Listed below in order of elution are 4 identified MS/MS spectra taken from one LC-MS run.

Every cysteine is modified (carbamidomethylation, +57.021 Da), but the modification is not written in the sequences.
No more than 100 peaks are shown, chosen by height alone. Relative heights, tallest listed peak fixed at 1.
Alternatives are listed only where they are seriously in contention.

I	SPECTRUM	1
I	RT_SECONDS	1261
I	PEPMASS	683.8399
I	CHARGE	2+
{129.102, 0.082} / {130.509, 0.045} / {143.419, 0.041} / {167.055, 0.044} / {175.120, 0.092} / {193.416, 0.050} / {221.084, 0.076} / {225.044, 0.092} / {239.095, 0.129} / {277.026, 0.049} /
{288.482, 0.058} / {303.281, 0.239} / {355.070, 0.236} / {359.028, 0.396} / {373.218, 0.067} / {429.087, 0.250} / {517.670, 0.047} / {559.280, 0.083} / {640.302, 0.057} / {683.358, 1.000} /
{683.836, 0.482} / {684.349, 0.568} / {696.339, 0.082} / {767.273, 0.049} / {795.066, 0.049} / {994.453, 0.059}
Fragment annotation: 175.12 y1, 373.22 y3, 559.28 y5, 683.84 precursor²⁺, 696.34 y6, 994.45 b9
Ranking:
* KGDQELHGEPTR [90%]
Modified residues: none
Precursor error: +1.1 ppm
Protein: Cell adhesion molecule 3 (CADM3, Q8N126)

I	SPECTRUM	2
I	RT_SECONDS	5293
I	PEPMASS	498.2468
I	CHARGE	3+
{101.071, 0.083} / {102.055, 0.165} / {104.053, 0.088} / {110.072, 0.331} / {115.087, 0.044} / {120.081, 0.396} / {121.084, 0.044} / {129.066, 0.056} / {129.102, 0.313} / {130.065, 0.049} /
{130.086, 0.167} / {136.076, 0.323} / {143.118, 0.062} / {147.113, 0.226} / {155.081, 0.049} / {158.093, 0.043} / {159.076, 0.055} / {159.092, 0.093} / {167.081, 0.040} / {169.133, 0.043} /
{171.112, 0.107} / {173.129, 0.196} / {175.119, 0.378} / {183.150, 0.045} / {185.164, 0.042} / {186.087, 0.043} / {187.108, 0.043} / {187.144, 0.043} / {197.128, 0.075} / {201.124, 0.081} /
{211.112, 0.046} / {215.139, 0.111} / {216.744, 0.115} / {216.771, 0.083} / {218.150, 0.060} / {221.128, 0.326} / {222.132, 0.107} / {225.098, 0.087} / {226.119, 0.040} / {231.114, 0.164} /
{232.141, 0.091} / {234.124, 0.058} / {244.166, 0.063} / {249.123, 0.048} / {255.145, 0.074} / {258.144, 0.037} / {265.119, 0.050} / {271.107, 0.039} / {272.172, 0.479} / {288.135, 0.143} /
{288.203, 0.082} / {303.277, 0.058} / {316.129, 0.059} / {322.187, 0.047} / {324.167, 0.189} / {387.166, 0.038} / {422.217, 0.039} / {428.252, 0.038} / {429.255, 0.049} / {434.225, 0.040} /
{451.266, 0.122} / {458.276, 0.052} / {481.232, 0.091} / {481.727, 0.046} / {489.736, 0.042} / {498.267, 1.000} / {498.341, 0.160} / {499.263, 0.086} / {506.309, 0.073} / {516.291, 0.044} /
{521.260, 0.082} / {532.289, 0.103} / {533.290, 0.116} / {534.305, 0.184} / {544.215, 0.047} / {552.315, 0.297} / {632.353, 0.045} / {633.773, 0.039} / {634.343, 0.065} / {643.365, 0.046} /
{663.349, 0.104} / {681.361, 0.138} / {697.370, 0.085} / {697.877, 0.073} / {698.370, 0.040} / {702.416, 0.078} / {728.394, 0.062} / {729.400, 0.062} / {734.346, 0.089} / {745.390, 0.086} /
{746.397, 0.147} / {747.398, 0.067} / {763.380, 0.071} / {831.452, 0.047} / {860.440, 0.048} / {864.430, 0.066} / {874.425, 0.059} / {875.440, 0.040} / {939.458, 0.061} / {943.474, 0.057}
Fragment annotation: 102.06 immonium E, 104.05 immonium M, 110.07 immonium H, 120.08 immonium F, 121.08 immonium F M+1, 158.09 y1-NH3, 175.12 y1, 215.14 a2, 322.19 y2, 506.31 y4, 643.37 y5, 875.44 y7
Ranking:
* IESSSNTMHLAFR [90%]
Modified residues: none
Precursor error: +3.0 ppm
Protein: CUB and sushi domain-containing protein 3 (CSMD3, Q7Z407)
Another precursor seems to contribute: HSVPLPTELSSEAK/3 at m/z 498.93, with 147.11 y1, 218.15 y2, 225.10 b2, 324.17 b3, 434.23 y4, 534.31 b5, 634.34 y6, 763.38 y7, 864.43 y8

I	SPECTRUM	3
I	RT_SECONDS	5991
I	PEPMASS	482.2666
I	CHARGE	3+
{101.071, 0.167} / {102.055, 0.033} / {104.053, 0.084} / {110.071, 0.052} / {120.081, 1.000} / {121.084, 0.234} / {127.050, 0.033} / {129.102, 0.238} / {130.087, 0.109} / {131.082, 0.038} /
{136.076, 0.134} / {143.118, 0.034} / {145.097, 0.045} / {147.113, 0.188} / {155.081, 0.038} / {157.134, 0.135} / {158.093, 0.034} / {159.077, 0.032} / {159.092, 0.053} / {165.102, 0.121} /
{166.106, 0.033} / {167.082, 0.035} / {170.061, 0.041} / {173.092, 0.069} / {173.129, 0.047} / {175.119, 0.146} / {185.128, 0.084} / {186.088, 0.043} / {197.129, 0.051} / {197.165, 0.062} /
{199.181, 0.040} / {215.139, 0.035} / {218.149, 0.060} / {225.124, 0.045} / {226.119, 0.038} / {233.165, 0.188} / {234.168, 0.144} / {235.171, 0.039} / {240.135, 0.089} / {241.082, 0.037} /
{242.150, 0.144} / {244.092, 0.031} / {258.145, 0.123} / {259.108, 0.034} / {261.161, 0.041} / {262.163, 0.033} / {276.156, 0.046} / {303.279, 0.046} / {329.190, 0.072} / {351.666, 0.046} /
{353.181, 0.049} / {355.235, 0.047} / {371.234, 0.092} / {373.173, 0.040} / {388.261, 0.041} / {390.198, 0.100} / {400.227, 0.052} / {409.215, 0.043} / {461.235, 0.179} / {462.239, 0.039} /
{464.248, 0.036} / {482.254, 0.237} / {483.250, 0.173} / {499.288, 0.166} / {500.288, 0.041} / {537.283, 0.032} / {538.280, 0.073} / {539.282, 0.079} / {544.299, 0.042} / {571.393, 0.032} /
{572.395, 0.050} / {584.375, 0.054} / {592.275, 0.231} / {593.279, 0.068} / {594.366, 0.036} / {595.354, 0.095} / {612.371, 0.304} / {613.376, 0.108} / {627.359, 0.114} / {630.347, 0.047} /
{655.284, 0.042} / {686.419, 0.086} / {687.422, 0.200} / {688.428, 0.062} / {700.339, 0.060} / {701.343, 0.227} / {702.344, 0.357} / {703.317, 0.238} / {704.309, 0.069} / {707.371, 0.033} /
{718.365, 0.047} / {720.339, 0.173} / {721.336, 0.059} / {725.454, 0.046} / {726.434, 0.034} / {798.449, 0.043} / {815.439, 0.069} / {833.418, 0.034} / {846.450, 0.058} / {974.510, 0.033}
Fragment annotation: 101.07 immonium Q, 102.06 immonium E, 104.05 immonium M, 129.10 y1-H2O, 130.09 y1-NH3, 147.11 y1, 240.14 b2-H2O, 258.15 b2, 276.16 y2, 351.67 y6-H2O²⁺, 355.24 internal IQL, 373.17 y3-NH3, 390.20 y3, 461.24 y4, 462.24 y4 M+1, 499.29 b4, 500.29 b4 M+1, 584.38 a5, 592.28 y5, 593.28 y5 M+1, 594.37 b5-H2O, 612.37 b5, 613.38 b5 M+1, 720.34 y6, 721.34 y6 M+1, 725.45 b6, 833.42 y7
Ranking:
* KEIQLLQMANEK [99%]
Modified residues: none
Precursor error: +1.7 ppm
Protein: TBC1 domain family member 24 (TBC1D24, Q9ULP9)

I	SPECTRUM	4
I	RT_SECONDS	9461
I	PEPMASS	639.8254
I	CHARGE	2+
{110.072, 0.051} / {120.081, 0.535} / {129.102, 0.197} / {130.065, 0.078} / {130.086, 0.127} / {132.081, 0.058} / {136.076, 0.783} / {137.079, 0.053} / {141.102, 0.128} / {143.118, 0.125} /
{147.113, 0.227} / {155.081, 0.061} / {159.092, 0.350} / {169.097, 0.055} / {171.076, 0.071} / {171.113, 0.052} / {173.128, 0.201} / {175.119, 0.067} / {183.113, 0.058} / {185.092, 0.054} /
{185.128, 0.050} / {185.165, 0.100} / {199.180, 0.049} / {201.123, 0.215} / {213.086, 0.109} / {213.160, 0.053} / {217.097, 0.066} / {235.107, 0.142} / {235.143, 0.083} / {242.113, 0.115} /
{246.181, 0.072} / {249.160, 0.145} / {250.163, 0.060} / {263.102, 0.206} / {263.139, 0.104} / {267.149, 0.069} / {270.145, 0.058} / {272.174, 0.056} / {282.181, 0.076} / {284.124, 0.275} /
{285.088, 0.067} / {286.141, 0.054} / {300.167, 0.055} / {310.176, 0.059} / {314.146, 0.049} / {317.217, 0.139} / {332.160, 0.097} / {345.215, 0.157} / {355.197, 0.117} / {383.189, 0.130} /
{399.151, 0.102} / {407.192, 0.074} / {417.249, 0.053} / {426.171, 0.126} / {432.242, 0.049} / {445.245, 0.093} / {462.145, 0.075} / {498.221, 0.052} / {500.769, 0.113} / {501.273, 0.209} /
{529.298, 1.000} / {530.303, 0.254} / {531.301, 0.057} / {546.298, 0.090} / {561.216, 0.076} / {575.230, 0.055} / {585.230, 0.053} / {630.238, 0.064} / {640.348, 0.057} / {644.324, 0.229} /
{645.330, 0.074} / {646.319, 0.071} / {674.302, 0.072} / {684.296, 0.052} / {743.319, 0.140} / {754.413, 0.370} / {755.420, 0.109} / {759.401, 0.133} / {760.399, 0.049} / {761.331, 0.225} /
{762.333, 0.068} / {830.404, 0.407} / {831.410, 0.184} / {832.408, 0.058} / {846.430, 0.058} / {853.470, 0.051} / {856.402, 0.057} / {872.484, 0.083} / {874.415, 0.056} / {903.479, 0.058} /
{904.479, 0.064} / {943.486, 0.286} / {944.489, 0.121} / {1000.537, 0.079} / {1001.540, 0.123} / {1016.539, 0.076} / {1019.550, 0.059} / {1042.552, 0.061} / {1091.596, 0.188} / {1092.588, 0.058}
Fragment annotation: 120.08 immonium F, 129.10 y1-H2O, 130.09 y1-NH3, 136.08 immonium Y, 137.08 immonium Y M+1, 147.11 y1, 235.11 a2, 263.10 b2, 310.18 y2, 332.16 internal PSF, 426.17 b3, 445.25 internal PSFL, 754.41 y6, 755.42 y6 M+1, 853.47 y7, 856.40 b7, 1016.54 y8
Ranking:
* FDYVPSFLYK [99%]
Modified residues: none
Precursor error: +2.4 ppm
Protein: Guanine nucleotide exchange protein SMCR8 (SMCR8, Q8TEV9)

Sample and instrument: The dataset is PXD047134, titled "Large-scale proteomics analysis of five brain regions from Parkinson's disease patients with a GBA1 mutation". Origin (species): Homo sapiens. Sample details: material: brain tissue; clinical group: control. Proteins were proteolysed with trypsin. Mass spectrometer Q Exactive HF, fragmentation HCD.